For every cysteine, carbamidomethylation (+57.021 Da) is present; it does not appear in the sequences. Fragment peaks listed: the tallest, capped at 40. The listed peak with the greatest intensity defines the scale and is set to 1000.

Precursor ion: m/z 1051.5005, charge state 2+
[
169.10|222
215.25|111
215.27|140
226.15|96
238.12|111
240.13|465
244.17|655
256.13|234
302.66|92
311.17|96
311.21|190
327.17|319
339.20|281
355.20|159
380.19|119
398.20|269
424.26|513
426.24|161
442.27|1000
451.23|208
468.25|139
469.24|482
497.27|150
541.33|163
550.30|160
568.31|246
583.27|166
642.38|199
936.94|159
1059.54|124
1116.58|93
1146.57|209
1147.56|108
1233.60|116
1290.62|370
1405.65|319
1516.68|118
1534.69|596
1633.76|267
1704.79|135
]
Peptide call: AASPAAVEDGSSSNTDTVPTPK
Probability correct: 99%
Elemental formula: C86H140N24O37; Protein: ACT domain-containing protein ACR (LOC100823896, I1I287); Organism: Brachypodium distachyon; Measured neutral mass: 2100.986 Da
Annotation:
[
169.10|222 int. PA
215.25|111 ?
215.27|140 ?
226.15|96 y2-H2O
238.12|111 int. ASP-H2O
240.13|465 int. PAA
244.17|655 y2
256.13|234 int. ASP
302.66|92 ?
311.17|96 ?
311.21|190 ?
327.17|319 b4
339.20|281 int. PAAV
355.20|159 ?
380.19|119 b5-H2O
398.20|269 b5
424.26|513 y4-H2O
426.24|161 ?
442.27|1000 y4
451.23|208 b6-H2O
468.25|139 int. PAAVE
469.24|482 b6
497.27|150 ?
541.33|163 y5
550.30|160 b7-H2O
568.31|246 b7
583.27|166 int. PAAVED
642.38|199 y6
936.94|159 y19^2+
1059.54|124 y10
1116.58|93 ?
1146.57|209 y11
1147.56|108 ?
1233.60|116 y12
1290.62|370 y13
1405.65|319 y14
1516.68|118 y15-H2O
1534.69|596 y15
1633.76|267 y16
1704.79|135 y17
]

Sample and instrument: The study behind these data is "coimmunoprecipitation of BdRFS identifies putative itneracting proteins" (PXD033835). Source species: Brachypodium distachyon. Sample conditions: material: leaf; health: healthy; extract: co-immunoprecipitation eluate, in-gel trypsin digest. Peptides were produced with trypsin as the protease. Instrument and fragmentation method: Q Exactive HF, HCD.